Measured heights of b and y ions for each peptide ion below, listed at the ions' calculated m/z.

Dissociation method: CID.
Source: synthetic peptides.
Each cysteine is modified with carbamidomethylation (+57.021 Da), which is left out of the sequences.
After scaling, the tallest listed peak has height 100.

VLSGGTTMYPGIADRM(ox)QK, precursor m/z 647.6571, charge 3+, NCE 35
213.16 3 b2
516.27 1 y9^2+
597.80 3 y10^2+
663.32 3 y11^2+
713.84 4 y12^2+
764.37 7 y6
792.88 6 y14^2+
821.39 11 y15^2+
864.91 100 y16^2+
921.45 3 y17^2+

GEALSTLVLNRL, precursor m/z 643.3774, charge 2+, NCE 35
258.11 4 b3
288.20 3 y2
371.19 5 b4
402.25 21 y3
458.22 2 b5
515.33 26 y4
550.35 2 y10^2+
559.27 11 b6
577.83 100 b11^2+
614.40 24 y5
672.36 8 b7
727.48 7 y6
771.42 11 b8
828.53 6 y7
884.51 10 b9
915.56 11 y8
998.55 3 b10
1028.65 2 y9

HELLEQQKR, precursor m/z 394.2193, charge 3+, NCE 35
175.12 15 y1
267.11 33 b2
280.17 26 y4^2+
303.21 22 y2
311.66 11 b5^2+
344.69 7 y5^2+
375.69 100 b6^2+
380.19 30 b3
401.23 7 y6^2+
431.27 44 y3
457.77 100 y7^2+
493.28 41 b4
522.30 96 y8^2+
559.33 44 y4
622.32 44 b5
688.37 11 y5
750.38 4 b6

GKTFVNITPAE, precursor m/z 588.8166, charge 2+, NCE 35
219.10 4 y2
316.15 63 y3
417.20 70 y4
434.24 3 b4
479.77 2 b9^2+
515.29 18 b10^2+
530.28 5 y5
533.31 27 b5
644.33 25 y6
647.35 5 b6
743.39 14 y7
760.44 74 b7
861.48 100 b8
890.46 1 y8
991.51 3 y9
1029.57 19 b10

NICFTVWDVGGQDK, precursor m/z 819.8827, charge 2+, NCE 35
262.14 5 y2
388.16 16 b3
390.20 3 y3
447.22 6 y4
502.25 3 y9^2+
504.24 22 y5
535.23 8 b4
552.77 2 y10^2+
603.31 17 y6
626.30 4 y11^2+
636.28 7 b5
706.32 69 y12^2+
718.34 44 y7
735.35 19 b6
762.86 18 y13^2+
904.42 100 y8
921.43 7 b7
1003.48 36 y9
1036.46 13 b8
1104.53 84 y10
1135.52 9 b9
1192.55 7 b10
1249.57 4 b11
1251.60 39 y11
1377.63 3 b12
1411.63 42 y12
1492.65 9 b13

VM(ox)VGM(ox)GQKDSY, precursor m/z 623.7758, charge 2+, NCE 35
182.08 3 y1
247.11 37 b2
269.11 15 y2
346.18 24 b3
384.14 3 y3
403.20 5 b4
432.21 2 b8^2+
451.19 3 y8^2+
489.72 29 b9^2+
500.72 37 y9^2+
512.24 27 y4
533.24 100 b10^2+
550.24 20 b5
574.24 20 y10^2+
607.26 3 b6
640.29 2 y5
697.32 22 y6
735.32 20 b7
844.35 10 y7
863.41 15 b8
901.37 54 y8
978.44 20 b9
1000.44 90 y9
1065.47 8 b10

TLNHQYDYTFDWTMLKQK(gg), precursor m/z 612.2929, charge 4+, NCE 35
215.14 4 b2
261.16 3 y1
315.70 2 y4^2+
379.19 2 b6^2+
381.22 5 y5^2+
389.21 3 y2
431.74 3 y6^2+
436.70 12 b7^2+
437.56 5 y9^3+
466.24 2 b4
471.24 3 y10^3+
517.31 17 y3
518.23 14 b8^2+
524.78 5 y7^2+
525.59 6 y11^3+
563.94 2 y12^3+
568.75 7 b9^2+
582.30 7 y8^2+
594.30 8 b5
630.39 18 y4
642.29 1 b10^2+
655.83 14 y9^2+
660.98 2 y14^3+
686.65 1 b16^3+
699.80 7 b11^2+
706.36 29 y10^2+
729.34 1 b17^3+
744.68 100 y16^3+
757.36 2 b6
761.43 15 y5
782.37 4 y17^3+
787.89 12 y11^2+
792.84 7 b12^2+
843.37 8 b13^2+
845.40 5 y12^2+
862.48 4 y6
872.39 6 b7
908.89 2 b14^2+
926.93 1 y13^2+
1035.45 3 b8
1136.50 1 b9

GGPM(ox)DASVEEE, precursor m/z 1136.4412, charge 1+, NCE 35
359.14 8 b4
406.15 2 y3
474.17 14 b5
505.21 3 y4
545.20 21 b6
632.23 26 b7
663.28 10 y6
731.30 54 b8
778.31 15 y7
860.35 57 b9
925.35 24 y8
989.39 100 b10
1022.40 42 y9
1079.42 6 y10

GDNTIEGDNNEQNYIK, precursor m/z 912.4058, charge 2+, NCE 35
260.20 2 y2
388.15 4 b4
423.26 7 y3
501.23 8 b5
537.30 18 y4
630.27 10 b6
665.36 16 y5
687.29 2 b7
718.84 3 y12^2+
769.36 8 y13^2+
794.40 11 y6
802.32 5 b8
826.38 5 y14^2+
883.90 2 y15^2+
1022.49 23 y8
1030.41 3 b10
1137.52 12 y9
1159.45 6 b11
1194.54 86 y10
1287.51 8 b12
1323.58 100 y11
1401.55 6 b13
1436.67 13 y12
1537.71 2 y13
1564.61 8 b14
1677.70 14 b15

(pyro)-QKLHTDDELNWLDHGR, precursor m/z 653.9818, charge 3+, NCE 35
185.10 1 y3^2+
232.14 7 y2
240.13 5 b2
242.62 4 y4^2+
299.16 6 y5^2+
353.22 11 b3
369.20 83 y3
392.20 17 y6^2+
411.19 5 b7^2+
449.22 23 y7^2+
475.71 4 b8^2+
484.23 92 y4
490.28 28 b4
505.76 22 y8^2+
532.26 14 b9^2+
570.28 38 y9^2+
589.28 25 b10^2+
591.32 8 b5
597.31 100 y5
627.80 28 y10^2+
682.32 24 b11^2+
685.31 12 y11^2+
706.35 13 b6
735.83 43 y12^2+
738.86 5 b12^2+
783.39 55 y6
796.37 19 b13^2+
804.36 58 y13^2+
821.38 28 b7
860.91 24 y14^2+
864.90 11 b14^2+
893.41 8 b15^2+
897.43 36 y7
950.42 22 b8
1010.52 3 y8
1063.51 21 b9
1139.56 2 y9
1177.55 26 b10
1363.63 5 b11
1591.74 2 b13

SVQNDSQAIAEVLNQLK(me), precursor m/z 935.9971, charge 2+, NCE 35
274.21 3 y2
315.17 2 b3
402.27 5 y3
429.21 3 b4
516.31 30 y4
544.24 12 b5
629.40 46 y5
631.27 3 b6
728.47 38 y6
759.33 10 b7
778.92 4 y14^2+
830.36 27 b8
842.95 47 y15^2+
857.51 48 y7
892.48 3 y16^2+
928.55 100 y8
943.45 5 b9
1014.49 12 b10
1041.63 59 y9
1112.67 50 y10
1143.53 17 b11
1240.73 19 y11
1242.60 19 b12
1327.76 29 y12
1355.68 15 b13
1442.78 9 y13
1469.72 7 b14
1556.83 12 y14
1597.78 5 b15
1710.87 13 b16